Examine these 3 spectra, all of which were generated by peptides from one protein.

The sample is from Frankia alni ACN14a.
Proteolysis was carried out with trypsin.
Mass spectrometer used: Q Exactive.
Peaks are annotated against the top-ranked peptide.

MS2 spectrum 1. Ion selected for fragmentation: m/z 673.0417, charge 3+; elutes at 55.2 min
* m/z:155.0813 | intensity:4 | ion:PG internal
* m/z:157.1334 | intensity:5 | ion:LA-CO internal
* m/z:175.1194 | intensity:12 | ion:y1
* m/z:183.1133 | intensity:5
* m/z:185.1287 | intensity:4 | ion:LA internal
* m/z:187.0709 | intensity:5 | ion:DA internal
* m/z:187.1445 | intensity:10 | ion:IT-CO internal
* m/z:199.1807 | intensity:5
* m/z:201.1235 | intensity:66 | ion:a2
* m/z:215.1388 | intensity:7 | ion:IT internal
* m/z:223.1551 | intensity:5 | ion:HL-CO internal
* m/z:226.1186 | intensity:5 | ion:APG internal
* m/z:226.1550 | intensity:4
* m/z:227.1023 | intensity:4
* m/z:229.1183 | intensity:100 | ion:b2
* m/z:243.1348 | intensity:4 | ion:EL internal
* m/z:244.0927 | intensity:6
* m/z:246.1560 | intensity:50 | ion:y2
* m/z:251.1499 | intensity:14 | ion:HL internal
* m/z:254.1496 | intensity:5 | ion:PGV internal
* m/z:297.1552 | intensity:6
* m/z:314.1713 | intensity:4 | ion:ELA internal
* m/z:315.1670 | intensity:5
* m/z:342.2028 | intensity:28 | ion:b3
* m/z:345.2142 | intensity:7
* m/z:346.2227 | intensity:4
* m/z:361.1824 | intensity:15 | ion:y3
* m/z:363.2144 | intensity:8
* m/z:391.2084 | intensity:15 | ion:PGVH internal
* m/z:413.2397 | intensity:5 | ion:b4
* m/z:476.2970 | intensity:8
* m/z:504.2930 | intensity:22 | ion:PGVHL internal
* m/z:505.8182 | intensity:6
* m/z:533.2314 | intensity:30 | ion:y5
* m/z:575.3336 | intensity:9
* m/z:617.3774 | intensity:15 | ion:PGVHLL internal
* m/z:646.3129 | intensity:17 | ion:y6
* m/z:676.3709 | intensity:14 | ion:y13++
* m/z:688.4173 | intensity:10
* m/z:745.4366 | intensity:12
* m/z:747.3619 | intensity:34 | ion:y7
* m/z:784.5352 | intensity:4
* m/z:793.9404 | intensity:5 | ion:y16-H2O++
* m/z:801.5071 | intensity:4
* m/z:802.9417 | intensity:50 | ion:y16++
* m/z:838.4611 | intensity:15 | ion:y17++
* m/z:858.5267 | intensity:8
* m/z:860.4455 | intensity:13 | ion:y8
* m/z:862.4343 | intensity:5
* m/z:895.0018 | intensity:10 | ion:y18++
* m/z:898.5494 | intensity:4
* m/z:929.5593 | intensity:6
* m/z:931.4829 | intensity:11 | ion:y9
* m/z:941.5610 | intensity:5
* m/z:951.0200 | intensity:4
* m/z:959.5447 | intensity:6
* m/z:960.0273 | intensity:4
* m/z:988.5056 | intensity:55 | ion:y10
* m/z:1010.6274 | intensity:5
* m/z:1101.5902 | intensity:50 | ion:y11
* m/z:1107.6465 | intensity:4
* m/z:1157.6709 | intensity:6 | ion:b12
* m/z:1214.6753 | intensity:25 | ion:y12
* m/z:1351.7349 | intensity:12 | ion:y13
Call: VELAPGVHLLGAITIGDDAR 0.99

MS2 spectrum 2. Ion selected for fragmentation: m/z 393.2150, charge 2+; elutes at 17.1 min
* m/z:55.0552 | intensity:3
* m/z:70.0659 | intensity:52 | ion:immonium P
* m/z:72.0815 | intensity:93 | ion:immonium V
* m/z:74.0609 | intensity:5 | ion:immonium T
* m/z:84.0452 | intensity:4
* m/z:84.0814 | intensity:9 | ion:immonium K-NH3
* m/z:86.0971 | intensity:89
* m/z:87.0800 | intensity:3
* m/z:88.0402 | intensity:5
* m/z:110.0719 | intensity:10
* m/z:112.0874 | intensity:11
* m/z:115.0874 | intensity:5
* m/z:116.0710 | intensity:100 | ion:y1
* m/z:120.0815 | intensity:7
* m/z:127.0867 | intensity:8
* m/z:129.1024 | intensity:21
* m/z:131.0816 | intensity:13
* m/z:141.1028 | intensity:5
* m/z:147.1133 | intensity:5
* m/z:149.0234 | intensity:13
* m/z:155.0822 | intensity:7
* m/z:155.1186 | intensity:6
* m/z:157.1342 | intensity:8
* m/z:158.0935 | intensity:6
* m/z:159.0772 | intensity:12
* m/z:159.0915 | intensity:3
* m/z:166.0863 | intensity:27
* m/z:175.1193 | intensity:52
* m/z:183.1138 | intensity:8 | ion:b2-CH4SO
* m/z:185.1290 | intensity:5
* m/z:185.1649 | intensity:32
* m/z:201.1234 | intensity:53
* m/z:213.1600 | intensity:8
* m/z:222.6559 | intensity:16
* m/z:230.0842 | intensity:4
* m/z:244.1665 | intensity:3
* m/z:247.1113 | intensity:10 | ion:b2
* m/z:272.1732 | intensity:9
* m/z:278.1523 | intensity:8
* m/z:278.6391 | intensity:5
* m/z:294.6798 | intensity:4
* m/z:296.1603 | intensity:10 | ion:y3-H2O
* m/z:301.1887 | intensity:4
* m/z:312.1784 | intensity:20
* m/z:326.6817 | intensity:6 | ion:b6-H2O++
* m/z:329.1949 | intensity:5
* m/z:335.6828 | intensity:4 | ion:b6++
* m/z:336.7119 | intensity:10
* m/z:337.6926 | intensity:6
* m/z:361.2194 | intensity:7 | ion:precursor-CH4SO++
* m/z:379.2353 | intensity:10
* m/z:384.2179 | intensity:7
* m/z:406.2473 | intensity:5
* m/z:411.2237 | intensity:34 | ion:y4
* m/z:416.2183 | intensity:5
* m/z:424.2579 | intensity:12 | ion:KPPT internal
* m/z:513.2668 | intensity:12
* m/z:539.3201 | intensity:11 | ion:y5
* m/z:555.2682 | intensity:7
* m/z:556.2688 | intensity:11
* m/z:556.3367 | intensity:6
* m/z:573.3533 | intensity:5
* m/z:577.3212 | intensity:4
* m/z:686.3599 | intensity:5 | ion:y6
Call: VM[Oxidation]KPPTP 0.95

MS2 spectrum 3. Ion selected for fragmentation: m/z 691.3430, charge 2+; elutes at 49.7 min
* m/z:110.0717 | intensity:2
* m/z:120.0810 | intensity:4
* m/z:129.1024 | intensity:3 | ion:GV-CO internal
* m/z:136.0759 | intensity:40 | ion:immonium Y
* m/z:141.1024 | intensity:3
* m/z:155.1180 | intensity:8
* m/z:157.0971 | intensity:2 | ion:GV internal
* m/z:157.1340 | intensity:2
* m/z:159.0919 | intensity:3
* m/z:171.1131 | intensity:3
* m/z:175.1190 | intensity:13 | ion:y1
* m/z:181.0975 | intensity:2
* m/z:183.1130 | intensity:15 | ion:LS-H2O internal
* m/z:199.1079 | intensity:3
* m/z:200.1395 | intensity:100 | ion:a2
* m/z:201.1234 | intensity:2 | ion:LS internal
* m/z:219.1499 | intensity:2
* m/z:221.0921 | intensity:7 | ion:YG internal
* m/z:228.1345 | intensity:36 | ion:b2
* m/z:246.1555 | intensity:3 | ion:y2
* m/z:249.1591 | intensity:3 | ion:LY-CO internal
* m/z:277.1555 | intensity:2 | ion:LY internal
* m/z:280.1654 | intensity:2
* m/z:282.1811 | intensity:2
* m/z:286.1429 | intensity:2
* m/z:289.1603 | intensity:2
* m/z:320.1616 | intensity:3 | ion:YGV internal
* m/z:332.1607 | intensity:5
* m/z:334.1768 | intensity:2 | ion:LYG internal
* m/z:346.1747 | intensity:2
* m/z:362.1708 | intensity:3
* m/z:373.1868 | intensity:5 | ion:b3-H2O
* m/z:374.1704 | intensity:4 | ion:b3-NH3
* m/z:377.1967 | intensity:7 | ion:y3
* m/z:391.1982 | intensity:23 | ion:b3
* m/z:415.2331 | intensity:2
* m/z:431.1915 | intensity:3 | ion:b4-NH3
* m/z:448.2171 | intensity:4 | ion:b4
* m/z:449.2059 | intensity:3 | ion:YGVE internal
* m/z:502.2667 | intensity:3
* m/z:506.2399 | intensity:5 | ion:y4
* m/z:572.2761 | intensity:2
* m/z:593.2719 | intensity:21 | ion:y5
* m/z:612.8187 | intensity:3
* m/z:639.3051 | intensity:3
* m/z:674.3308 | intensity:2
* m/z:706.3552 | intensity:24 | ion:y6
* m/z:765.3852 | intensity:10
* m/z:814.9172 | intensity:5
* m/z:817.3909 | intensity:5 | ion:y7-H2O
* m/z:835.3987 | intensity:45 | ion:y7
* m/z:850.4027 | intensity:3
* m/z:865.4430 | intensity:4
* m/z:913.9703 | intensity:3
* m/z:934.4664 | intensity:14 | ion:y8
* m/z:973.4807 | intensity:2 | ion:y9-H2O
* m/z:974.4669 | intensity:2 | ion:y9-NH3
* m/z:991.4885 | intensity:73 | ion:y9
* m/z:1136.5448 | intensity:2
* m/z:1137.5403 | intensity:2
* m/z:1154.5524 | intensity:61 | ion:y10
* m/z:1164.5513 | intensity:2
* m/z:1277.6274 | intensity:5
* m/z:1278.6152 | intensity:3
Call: NLYGVELSEMAR 0.99

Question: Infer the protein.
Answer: Serine O-acetyltransferase (FRAAL6257, Q0RCE5).

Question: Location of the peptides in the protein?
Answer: NLYGVELSEMAR (121-132), VELAPGVHLLGAITIGDDAR (184-203), VMKPPTP (227-233).

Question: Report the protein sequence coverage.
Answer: They cover 17% of the protein, 39 of its 233 residues.